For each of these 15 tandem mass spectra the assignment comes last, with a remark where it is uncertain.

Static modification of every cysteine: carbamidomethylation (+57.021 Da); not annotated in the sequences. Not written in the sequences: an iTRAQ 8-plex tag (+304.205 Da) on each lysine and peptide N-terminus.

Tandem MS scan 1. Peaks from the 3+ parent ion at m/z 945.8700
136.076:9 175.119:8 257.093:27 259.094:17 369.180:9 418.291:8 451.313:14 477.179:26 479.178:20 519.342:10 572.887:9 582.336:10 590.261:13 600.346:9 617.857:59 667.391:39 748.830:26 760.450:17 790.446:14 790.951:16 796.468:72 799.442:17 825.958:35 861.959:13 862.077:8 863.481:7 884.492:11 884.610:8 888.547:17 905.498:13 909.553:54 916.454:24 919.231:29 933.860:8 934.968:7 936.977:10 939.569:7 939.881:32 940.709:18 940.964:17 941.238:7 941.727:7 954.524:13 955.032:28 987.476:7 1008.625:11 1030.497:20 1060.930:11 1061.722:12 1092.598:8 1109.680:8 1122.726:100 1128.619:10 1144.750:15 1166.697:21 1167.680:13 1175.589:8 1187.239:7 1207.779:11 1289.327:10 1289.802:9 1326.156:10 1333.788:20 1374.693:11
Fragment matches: 136.076 (imm. Y), 175.119 (y(1)), 582.336 (y(6)-H2O), 600.346 (y(6)), 796.468 (y(8)), 888.547 (b(6)), 909.553 (y(9)), 1008.625 (y(10)), 1109.680 (y(11)), 1166.697 (y(12)), 1333.788 (b(10))
Top hit: VNLTGVFQAVYTAGTVLPVPVASAR picked at isotope +1
Match confidence: very likely
Intensity explained: 21%
Bonds covered: 9 of 24
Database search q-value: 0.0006
Protein match: Glycylpeptide N-tetradecanoyltransferase (PTTT1_LOCUS19578, A0A8J9S5Q2)
Residues whose order the peaks leave open: V1-V6, F7-V10, Y11-A13, P18-V19, P20-A24

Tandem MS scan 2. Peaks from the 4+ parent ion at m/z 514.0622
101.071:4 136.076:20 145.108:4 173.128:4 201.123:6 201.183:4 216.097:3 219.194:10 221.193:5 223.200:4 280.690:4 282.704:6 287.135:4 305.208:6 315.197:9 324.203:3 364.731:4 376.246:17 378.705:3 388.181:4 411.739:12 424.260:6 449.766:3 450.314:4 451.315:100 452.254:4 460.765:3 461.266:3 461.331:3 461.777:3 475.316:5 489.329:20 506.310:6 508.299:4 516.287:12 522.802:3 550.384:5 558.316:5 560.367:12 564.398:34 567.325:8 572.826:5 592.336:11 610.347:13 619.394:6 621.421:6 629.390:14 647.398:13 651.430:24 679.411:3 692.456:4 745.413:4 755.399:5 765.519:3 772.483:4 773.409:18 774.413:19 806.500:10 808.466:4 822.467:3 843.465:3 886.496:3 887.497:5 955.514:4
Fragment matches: 101.071 (imm. Q), 173.128 (int VT-CO), 201.123 (int VT), 216.097 (int SQ), 282.704 (y(2)^2+), 287.135 (int SQA), 305.208 (tag ion), 376.246 (b(1)), 388.181 (int TSQA), 451.315 (y(1)), 461.331 (a(2)), 489.329 (b(2)), 560.367 (b(3)), 564.398 (y(2)), 629.390 (b(4)-H2O), 647.398 (b(4)), 692.456 (y(3)), 806.500 (y(4))
Top hit: AIASVTSQALNQIK picked at isotope +1
Match confidence: near certain
Intensity explained: 47%
Bonds covered: 8 of 13
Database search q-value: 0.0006
Protein match: Mg-protoporphyrin IX chelatase (PHATRDRAFT_50740, B7FTA2)
Residues whose order the peaks leave open: V5-L10

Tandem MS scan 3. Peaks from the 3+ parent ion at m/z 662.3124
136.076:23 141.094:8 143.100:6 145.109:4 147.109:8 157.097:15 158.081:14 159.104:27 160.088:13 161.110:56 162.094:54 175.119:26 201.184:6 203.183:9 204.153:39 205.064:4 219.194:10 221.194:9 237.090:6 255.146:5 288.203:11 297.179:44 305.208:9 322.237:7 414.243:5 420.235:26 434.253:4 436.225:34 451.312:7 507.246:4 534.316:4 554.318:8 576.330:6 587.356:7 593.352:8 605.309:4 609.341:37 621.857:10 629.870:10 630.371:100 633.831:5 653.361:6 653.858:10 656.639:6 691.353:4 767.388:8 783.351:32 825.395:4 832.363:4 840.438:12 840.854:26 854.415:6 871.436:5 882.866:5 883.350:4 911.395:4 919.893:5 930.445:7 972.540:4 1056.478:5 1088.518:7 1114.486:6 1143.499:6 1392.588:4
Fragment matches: 136.076 (imm. Y), 175.119 (y(1)), 297.179 (y(4)^2+), 420.235 (b(1)), 436.225 (y(6)^2+), 576.330 (y(4)-NH3), 593.352 (y(4)), 605.309 (b(3)), 656.639 (precursor-NH3^3+), 691.353 (y(5)-NH3), 783.351 (y(13)^2+), 825.395 (b(5)), 854.415 (y(6)-NH3), 871.436 (y(6)), 1056.478 (y(8)-NH3), 1114.486 (b(8)), 1143.499 (y(9)-NH3), 1392.588 (b(10))
Top hit: N[Deamidated]GQGYSSDYDYRVR
Match confidence: likely

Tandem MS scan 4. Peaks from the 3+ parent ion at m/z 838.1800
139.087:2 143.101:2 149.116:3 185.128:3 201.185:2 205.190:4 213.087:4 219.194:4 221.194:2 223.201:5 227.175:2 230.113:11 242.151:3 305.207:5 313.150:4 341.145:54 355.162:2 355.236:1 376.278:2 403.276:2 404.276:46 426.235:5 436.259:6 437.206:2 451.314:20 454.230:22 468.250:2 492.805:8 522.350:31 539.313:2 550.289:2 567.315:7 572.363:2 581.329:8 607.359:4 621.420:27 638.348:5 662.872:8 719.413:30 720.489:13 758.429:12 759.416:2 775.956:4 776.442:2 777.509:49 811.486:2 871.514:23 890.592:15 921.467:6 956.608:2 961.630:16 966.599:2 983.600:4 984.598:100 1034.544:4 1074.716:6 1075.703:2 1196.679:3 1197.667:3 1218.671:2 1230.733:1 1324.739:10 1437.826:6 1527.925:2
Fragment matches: 185.128 (int IA), 213.087 (int PD), 227.175 (int LL), 341.145 (int PDQ), 355.162 (int PAGE), 376.278 (a(1)), 404.276 (b(1)), 451.314 (y(1)), 454.230 (int LPDQ), 522.350 (y(2)), 572.363 (b(3)), 581.329 (int PAGELL), 621.420 (y(3)), 638.348 (int PDQLIA), 720.489 (y(4)), 758.429 (b(5)), 777.509 (y(5)), 871.514 (b(6)), 890.592 (y(6)), 956.608 (a(7)), 961.630 (y(7)), 966.599 (b(7)-H2O), 984.598 (b(7)), 1074.716 (y(8)), 1196.679 (b(9)), 1324.739 (b(10)), 1437.826 (b(11)), 1527.925 (y(12))
Top hit: VPAGELLPDQLIALGVVAK picked at isotope +1
Match confidence: near certain
Intensity explained: 76%
Bonds covered: 15 of 18
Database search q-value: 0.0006
Protein match: Pyridine nucleotide-disulfide oxidoreductase domain-containing protein 1 (PTTT1_LOCUS9729, A0A8J9TG59)
Residues whose order the peaks leave open: P2-A3, G4-E5, P8-D9

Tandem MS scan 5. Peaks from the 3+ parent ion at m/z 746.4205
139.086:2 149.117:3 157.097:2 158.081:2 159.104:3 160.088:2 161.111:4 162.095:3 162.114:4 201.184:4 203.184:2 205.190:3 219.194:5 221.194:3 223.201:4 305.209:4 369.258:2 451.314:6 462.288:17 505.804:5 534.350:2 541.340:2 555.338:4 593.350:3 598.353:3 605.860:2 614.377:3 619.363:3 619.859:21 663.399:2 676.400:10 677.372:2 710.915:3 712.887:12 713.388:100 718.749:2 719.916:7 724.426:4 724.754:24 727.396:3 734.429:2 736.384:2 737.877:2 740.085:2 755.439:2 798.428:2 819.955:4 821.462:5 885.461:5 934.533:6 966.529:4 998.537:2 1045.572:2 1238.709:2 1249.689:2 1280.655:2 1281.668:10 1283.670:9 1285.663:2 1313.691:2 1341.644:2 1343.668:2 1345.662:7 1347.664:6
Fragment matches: 305.209 (tag ion), 369.258 (b(1)^2+), 451.314 (y(1)), 462.288 (b(3)^2+), 505.804 (b(4)^2+), 534.350 (y(2)-CH4SO), 555.338 (b(5)^2+), 598.353 (y(2)), 619.859 (b(6)^2+), 676.400 (b(7)^2+), 710.915 (b(8)-H2O^2+), 719.916 (b(8)^2+), 724.754 (precursor-CH4SO^3+), 727.396 (y(3)), 734.429 (y(4)-CH4SO), 740.085 (precursor-H2O^3+), 755.439 (b(9)^2+), 798.428 (y(4)), 819.955 (b(10)^2+), 821.462 (y(5)-CH4SO), 885.461 (y(5)), 998.537 (y(6)), 1238.709 (b(6)), 1249.689 (y(9)-CH4SO), 1313.691 (y(9))
Top hit: KADSVEISAEM[Oxidation]K picked at isotope +1
Match confidence: near certain
Intensity explained: 37%
Bonds covered: 10 of 11
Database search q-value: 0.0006
Protein match: Aconitate hydratase B (PHATRDRAFT_26290, B7FUR4)
Residues whose order the peaks leave open: A2-D3

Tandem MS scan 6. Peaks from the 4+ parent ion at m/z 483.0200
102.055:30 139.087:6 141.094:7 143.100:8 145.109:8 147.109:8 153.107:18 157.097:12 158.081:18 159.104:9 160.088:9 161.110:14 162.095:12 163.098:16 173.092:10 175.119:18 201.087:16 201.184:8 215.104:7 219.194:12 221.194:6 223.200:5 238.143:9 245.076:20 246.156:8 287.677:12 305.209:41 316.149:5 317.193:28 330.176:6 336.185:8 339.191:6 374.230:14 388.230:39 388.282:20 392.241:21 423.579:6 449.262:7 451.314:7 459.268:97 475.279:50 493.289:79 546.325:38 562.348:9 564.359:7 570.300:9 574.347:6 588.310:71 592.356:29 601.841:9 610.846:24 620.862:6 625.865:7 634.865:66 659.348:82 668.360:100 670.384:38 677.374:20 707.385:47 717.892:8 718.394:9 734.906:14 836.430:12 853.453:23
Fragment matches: 102.055 (imm. E), 173.092 (int AE-CO), 175.119 (y(1)), 201.087 (int AE), 215.104 (int VD), 245.076 (int DE), 246.156 (y(2)), 305.209 (tag ion), 316.149 (int TVD), 317.193 (y(3)), 330.176 (y(7)^2+), 388.230 (y(4)), 392.241 (b(1)), 459.268 (y(5)), 475.279 (b(2)-H2O), 493.289 (b(2)), 546.325 (y(8)^2+), 562.348 (int EK), 564.359 (a(3)), 570.300 (y(6)-H2O), 574.347 (b(3)-H2O), 588.310 (y(6)), 592.356 (b(3)), 601.841 (y(9)-H2O^2+), 610.846 (y(9)^2+), 625.865 (b(6)-H2O^2+), 634.865 (b(6)^2+), 659.348 (y(7)), 668.360 (y(10)^2+), 670.384 (b(7)^2+), 677.374 (int DEK), 707.385 (b(4)), 717.892 (y(11)^2+), 718.394 (y(11)^2+ isotope), 734.906 (b(8)^2+), 836.430 (b(5))
Top hit: STVDEKAEAAAAR picked at isotope +2
Match confidence: near certain
Intensity explained: 79%
Bonds covered: 12 of 12
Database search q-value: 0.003
Protein match: ATP synthase subunit b (PHATR_43841, B5Y4I1)
Residues whose order the peaks leave open: none

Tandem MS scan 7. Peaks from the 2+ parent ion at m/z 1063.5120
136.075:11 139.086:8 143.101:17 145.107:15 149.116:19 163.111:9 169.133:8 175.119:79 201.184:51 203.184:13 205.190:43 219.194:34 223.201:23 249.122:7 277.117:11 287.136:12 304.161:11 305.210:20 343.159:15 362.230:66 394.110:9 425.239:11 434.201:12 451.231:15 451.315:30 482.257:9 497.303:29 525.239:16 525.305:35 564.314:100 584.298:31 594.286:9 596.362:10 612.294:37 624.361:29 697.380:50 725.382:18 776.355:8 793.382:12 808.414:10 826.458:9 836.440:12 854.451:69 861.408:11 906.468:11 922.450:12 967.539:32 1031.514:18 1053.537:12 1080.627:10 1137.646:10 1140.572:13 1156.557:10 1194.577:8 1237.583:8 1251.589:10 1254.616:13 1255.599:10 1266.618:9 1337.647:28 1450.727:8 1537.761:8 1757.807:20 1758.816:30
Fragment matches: 175.119 (y(1)), 287.136 (y(2)-NH3), 304.161 (y(2)), 305.210 (tag ion), 343.159 (int IND), 362.230 (b(1)), 434.201 (y(3)-NH3), 451.231 (y(3)), 564.314 (y(4)), 584.298 (a(3)), 594.286 (b(3)-H2O), 612.294 (b(3)), 725.382 (b(4)), 776.355 (y(6)-NH3), 793.382 (y(6)), 808.414 (b(5)-CH4SO), 906.468 (y(7)), 1031.514 (precursor-CH4SO^2+), 1053.537 (y(8)), 1140.572 (y(9)), 1156.557 (b(8)-CH4SO), 1237.583 (y(10)-NH3), 1254.616 (y(10)), 1337.647 (y(11)-CH4SO), 1450.727 (y(12)-CH4SO), 1537.761 (y(13)-CH4SO)
Top hit: GM[Dioxidation]SIM[Oxidation]NSFINDIFER
Match confidence: very likely
Mass error: -1.5 ppm
Intensity explained: 44%
Bonds covered: 12 of 14
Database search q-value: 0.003
Protein match: Histone H2B (PTTT1_LOCUS53514, A0A8J9X8R4)
Residues whose order the peaks leave open: M2-S3, N10-D11

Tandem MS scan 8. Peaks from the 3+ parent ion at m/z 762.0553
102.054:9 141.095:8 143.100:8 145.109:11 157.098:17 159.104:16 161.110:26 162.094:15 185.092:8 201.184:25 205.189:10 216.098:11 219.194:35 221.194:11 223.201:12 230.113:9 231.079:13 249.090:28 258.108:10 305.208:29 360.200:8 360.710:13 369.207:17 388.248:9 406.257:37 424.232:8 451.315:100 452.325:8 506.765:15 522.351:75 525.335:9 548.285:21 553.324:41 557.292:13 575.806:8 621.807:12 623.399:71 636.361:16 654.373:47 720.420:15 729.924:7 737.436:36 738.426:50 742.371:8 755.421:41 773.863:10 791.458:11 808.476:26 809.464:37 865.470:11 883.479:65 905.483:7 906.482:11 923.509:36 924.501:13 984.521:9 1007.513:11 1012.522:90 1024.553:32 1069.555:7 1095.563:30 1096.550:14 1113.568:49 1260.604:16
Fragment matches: 102.054 (imm. E), 216.098 (int TN), 230.113 (int TQ), 231.079 (int TM[Oxidation]-H2O), 249.090 (int TM[Oxidation]), 258.108 (int QE), 360.710 (y(4)-H2O^2+), 406.257 (b(1)), 451.315 (y(1)), 522.351 (y(2)), 525.335 (a(2)), 553.324 (b(2)), 623.399 (y(3)), 636.361 (b(3)-H2O), 654.373 (b(3)), 720.420 (y(4)-H2O), 738.426 (y(4)), 755.421 (b(4)), 791.458 (y(5)-H2O), 809.464 (y(5)), 865.470 (b(5)-H2O), 883.479 (b(5)), 906.482 (y(6)-NH3), 923.509 (y(6)), 984.521 (a(6)), 1012.522 (b(6)), 1024.553 (y(7)), 1095.563 (b(7)-H2O), 1096.550 (b(7)-NH3), 1113.568 (b(7)), 1260.604 (b(8))
Top hit: TFTTQETM[Oxidation]TNAN[Deamidated]TAK
Match confidence: very likely
Lower-ranked matches: TFTTQETM[Oxidation]TN[Deamidated]ANTAK (long shot)
Mass error: -3.2 ppm
Intensity explained: 68%
Bonds covered: 14 of 14
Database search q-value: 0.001
Residues whose order the peaks leave open: none

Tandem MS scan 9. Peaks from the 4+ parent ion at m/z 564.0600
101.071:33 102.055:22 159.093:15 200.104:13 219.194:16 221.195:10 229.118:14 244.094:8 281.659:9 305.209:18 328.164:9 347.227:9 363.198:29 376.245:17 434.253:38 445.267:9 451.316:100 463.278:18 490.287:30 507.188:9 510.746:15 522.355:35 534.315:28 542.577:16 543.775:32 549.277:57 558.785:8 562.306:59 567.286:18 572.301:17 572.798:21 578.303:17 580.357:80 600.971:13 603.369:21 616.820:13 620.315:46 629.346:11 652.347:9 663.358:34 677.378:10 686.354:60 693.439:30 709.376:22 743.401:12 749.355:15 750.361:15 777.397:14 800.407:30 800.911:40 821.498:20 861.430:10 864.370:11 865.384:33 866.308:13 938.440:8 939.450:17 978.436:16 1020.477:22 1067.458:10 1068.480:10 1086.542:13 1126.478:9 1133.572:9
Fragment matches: 101.071 (imm. Q), 102.055 (imm. E), 305.209 (tag ion), 347.227 (y(3)^2+), 376.245 (b(1)), 445.267 (b(2)-H2O), 451.316 (y(1)), 463.278 (b(2)), 534.315 (b(3)), 580.357 (y(2)), 663.358 (b(4)), 693.439 (y(3)), 777.397 (b(5)), 821.498 (y(4)), 1020.477 (b(7)), 1133.572 (b(8))
Top hit: ASAENQDLVAQQLEK picked at isotope +1
Match confidence: likely
Lower-ranked matches: ASAENQDLVAQ[Deamidated]QLEK (long shot)
Protein match: Uncharacterized protein (PHATRDRAFT_44343, B7FTS5)

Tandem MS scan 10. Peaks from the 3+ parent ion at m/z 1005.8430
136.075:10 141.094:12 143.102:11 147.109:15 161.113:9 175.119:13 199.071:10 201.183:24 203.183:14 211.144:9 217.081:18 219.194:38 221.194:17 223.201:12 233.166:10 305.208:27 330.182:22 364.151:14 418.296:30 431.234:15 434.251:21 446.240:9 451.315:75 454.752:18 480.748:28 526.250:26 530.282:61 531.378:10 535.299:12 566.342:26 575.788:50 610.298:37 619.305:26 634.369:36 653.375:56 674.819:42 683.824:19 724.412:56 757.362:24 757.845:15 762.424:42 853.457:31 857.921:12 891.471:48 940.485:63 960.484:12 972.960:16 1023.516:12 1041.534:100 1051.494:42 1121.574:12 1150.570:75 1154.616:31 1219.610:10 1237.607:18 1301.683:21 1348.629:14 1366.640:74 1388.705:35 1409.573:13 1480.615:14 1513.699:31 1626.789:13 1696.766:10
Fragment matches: 199.071 (int SE-H2O), 217.081 (int SE), 364.151 (int SEF), 434.251 (b(1)), 451.315 (y(1)), 535.299 (b(2)), 566.342 (y(2)), 634.369 (b(3)), 653.375 (y(3)), 724.412 (y(4)), 762.424 (b(4)), 853.457 (y(5)), 891.471 (b(5)), 940.485 (y(6)), 1023.516 (y(7)-H2O), 1041.534 (y(7)), 1051.494 (b(6)), 1150.570 (b(7)), 1154.616 (y(8)), 1237.607 (b(8)), 1301.683 (y(9)), 1348.629 (b(9)-H2O), 1366.640 (b(9)), 1388.705 (y(10)), 1513.699 (b(10)), 1626.789 (b(11))
Top hit: ETVQECVSEFISFITSEASDK picked at isotope +1
Match confidence: near certain
Intensity explained: 56%
Bonds covered: 20 of 20
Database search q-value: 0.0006
Protein match: Transcription factor CBF/NF-Y/archaeal histone domain-containing protein (PTTT1_LOCUS5894, A0A8J9TEE5)
Residues whose order the peaks leave open: none

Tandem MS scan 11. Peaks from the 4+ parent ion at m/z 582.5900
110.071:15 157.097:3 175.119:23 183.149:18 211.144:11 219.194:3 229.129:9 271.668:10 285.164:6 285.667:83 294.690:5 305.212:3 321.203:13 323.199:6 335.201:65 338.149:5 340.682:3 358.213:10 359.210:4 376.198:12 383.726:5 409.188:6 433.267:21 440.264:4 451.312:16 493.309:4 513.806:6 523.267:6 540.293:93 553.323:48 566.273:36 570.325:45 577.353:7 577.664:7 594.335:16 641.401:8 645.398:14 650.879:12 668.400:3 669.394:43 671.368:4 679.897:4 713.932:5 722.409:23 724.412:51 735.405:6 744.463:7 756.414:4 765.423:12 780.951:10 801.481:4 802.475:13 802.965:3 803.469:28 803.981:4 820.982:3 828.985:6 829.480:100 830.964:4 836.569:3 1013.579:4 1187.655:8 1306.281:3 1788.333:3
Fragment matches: 110.071 (imm. H), 157.097 (int VG), 183.149 (int PI-CO), 211.144 (int PI), 285.667 (b(2)^2+), 294.690 (y(2)^2+), 305.212 (tag ion), 323.199 (y(3)^2+), 335.201 (b(3)^2+), 358.213 (int PIF), 383.726 (b(4)^2+), 433.267 (b(1)), 440.264 (b(5)^2+), 451.312 (y(1)), 493.309 (y(6)^2+), 513.806 (b(6)^2+), 553.323 (y(12)^3+), 570.325 (b(2)), 594.335 (y(8)^2+), 641.401 (a(3)), 645.398 (y(3)), 650.879 (y(9)^2+), 669.394 (b(3)), 671.368 (b(9)^2+), 724.412 (y(10)^2+), 735.405 (b(10)^2+), 744.463 (y(4)), 780.951 (y(11)^2+), 820.982 (y(12)-NH3^2+), 829.480 (y(12)^2+), 1187.655 (y(8))
Top hit: QHVPIFISDQLVGHK picked at isotope +1
Match confidence: near certain
Intensity explained: 64%
Bonds covered: 13 of 14
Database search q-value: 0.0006
Protein match: Small ribosomal subunit protein uS19c (rps19, A0T0I2)
Residues whose order the peaks leave open: S8-D9

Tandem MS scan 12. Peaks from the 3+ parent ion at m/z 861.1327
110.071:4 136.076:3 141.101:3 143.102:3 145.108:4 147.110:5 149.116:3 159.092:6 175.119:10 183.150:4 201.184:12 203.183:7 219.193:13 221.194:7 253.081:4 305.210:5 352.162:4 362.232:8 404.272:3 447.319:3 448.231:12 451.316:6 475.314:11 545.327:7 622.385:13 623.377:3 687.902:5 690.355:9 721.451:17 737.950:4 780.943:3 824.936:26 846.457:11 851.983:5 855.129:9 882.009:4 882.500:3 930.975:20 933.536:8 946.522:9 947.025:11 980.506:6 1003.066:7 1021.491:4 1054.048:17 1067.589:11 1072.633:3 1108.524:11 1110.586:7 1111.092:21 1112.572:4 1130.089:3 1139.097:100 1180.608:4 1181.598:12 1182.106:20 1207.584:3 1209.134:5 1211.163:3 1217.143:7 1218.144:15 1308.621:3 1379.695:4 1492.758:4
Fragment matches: 159.092 (imm. W), 175.119 (y(1)), 305.210 (tag ion), 362.232 (b(1)), 447.319 (a(2)), 448.231 (y(3)), 475.314 (b(2)), 545.327 (b(7)^2+), 622.385 (b(3)), 687.902 (b(10)^2+), 690.355 (y(5)), 721.451 (b(4)), 780.943 (b(12)^2+), 824.936 (y(14)^2+), 855.129 (precursor-H2O^3+), 882.009 (b(14)^2+), 930.975 (y(16)^2+), 933.536 (b(6)), 946.522 (b(15)^2+), 947.025 (b(15)^2+ isotope), 980.506 (y(17)^2+), 1003.066 (b(16)^2+), 1021.491 (y(8)), 1054.048 (y(18)^2+), 1067.589 (b(17)^2+), 1108.524 (y(9)), 1110.586 (y(19)^2+), 1111.092 (b(18)^2+), 1207.584 (y(10)), 1308.621 (y(11)), 1379.695 (y(12)), 1492.758 (y(13))
Top hit: GLFVPDRLATVSTTELESWR
Match confidence: likely

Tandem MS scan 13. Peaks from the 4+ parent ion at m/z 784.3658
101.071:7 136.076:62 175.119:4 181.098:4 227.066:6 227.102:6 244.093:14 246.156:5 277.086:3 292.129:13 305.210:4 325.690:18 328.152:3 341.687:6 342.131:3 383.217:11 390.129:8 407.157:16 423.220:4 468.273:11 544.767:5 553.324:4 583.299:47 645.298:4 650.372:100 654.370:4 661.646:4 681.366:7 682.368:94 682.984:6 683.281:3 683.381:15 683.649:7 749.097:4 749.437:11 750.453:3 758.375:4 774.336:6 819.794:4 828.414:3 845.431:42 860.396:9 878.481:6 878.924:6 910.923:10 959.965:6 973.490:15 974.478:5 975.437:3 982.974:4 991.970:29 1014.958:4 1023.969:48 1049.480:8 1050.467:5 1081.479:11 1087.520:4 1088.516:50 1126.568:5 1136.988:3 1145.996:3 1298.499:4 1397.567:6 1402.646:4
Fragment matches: 101.071 (imm. Q), 136.076 (imm. Y), 175.119 (y(1)), 227.102 (int PE), 244.093 (int QD), 246.156 (y(2)), 277.086 (int M[Oxidation]E), 292.129 (int YQ), 305.210 (tag ion), 325.690 (y(6)^2+), 328.152 (int PET), 342.131 (int DPE), 383.217 (y(3)), 407.157 (int YQD), 468.273 (b(1)), 553.324 (y(5)), 583.299 (b(2)), 645.298 (y(11)^2+), 650.372 (y(6)), 654.370 (a(3)), 682.368 (b(3)), 682.984 (y(18)^3+), 749.437 (y(7)), 845.431 (b(4)), 860.396 (y(15)^2+), 878.481 (y(8)), 878.924 (y(16)-CH4SO^2+), 910.923 (y(16)^2+), 973.490 (b(5)), 975.437 (y(17)^2+), 991.970 (y(18)-CH4SO^2+), 1014.958 (y(18)-H2O^2+), 1023.969 (y(18)^2+), 1049.480 (y(19)-CH4SO^2+), 1081.479 (y(19)^2+), 1088.516 (b(6)), 1126.568 (y(10)), 1136.988 (y(20)-NH3^2+)
Top hit: YDVYQDPETGMIEM[Dioxidation]TM[Oxidation]EVPGIHAR
Match confidence: likely
Lower-ranked matches: YDVYQDPETGM[Oxidation]IEMTM[Dioxidation]EVPGIHAR (long shot); YDVYQDPETGM[Oxidation]IEM[Dioxidation]TMEVPGIHAR (long shot)
Protein match: SHSP domain-containing protein (PTTT1_LOCUS6917, A0A8J9TET6)

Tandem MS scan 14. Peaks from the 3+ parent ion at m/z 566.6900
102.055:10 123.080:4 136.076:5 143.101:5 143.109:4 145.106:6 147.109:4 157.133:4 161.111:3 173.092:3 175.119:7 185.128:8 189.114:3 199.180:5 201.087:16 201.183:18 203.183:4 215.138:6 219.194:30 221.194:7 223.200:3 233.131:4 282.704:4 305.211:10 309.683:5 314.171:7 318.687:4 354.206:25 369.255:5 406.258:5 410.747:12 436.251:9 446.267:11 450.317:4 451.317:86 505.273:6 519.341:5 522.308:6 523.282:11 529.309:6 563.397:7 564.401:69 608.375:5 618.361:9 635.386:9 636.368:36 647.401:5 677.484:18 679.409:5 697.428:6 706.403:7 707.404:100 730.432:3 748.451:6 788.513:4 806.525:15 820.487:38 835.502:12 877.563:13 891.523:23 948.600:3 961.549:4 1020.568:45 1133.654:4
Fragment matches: 102.055 (imm. E), 157.133 (int LA-CO), 173.092 (int AE-CO), 185.128 (int LA), 201.087 (int AE), 282.704 (y(2)^2+), 305.211 (tag ion), 314.171 (int IAE), 436.251 (b(1)), 451.317 (y(1)), 505.273 (b(2)-H2O), 523.282 (b(2)), 564.401 (y(2)), 608.375 (a(3)), 618.361 (b(3)-H2O), 636.368 (b(3)), 677.484 (y(3)), 679.409 (a(4)), 707.404 (b(4)), 788.513 (y(4)-H2O), 806.525 (y(4)), 820.487 (b(5)), 877.563 (y(5)), 891.523 (b(6)), 1020.568 (b(7)), 1133.654 (b(8))
Top hit: MSLAIAEILK picked at isotope +1
Match confidence: near certain
Intensity explained: 67%
Bonds covered: 9 of 9
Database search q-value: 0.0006
Protein match: Small ribosomal subunit protein uS8c (rps8, A0T0J2)
Residues whose order the peaks leave open: none

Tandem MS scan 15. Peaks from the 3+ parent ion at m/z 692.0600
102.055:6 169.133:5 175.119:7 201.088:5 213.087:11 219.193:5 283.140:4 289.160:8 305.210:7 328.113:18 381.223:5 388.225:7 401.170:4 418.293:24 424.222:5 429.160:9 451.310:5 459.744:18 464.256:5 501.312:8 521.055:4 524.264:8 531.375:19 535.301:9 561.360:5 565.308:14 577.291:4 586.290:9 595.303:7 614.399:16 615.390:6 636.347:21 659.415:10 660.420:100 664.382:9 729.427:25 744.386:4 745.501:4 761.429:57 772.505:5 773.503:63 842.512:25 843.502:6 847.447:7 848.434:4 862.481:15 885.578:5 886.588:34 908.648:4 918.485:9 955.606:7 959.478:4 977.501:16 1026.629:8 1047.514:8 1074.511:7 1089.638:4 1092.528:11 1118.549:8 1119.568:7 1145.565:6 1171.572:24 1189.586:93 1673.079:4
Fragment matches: 102.055 (imm. E), 175.119 (y(1)), 283.140 (int PNA), 289.160 (y(2)), 305.210 (tag ion), 388.225 (y(3)), 501.312 (y(4)), 535.301 (b(2)), 614.399 (y(5)), 636.347 (b(3)), 729.427 (y(6)), 761.429 (y(14)-NH3^2+), 842.512 (y(7)), 847.447 (b(5)), 918.485 (b(6)), 955.606 (y(8)), 1026.629 (y(9)), 1047.514 (b(7)), 1118.549 (b(8))
Top hit: TETPNAEALLDLLVNR picked at isotope +1
Match confidence: near certain
Intensity explained: 28%
Bonds covered: 13 of 15
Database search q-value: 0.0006
Protein match: Aconitate hydratase B (PHATRDRAFT_26290, B7FUR4)
Residues whose order the peaks leave open: T1-E2, P4-N5

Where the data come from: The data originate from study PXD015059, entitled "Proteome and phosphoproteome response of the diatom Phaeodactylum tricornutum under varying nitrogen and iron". Material from Phaeodactylum tricornutum was analysed. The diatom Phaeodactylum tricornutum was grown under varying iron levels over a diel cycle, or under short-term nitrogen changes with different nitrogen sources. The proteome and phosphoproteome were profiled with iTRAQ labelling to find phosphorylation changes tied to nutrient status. Digestion enzyme: trypsin. Acquisition instrument: LTQ Orbitrap Velos.